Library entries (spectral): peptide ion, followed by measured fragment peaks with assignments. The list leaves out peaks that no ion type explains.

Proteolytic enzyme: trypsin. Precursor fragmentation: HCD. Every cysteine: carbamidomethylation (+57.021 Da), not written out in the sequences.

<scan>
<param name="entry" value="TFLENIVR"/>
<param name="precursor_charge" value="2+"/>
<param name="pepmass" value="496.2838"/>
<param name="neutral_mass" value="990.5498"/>
<mzs>120.081 175.119 387.269 501.317 612.352 630.359 743.443 890.509</mzs>
<intensities>1000 202 44 194 37 319 485 63</intensities>
<annotation>"immonium F" "y1" "y3" "y4" "y5-H2O" "y5" "y6" "y7"</annotation>
</scan>
Confidence: good
Other possibilities: TFLENVIR (speculative)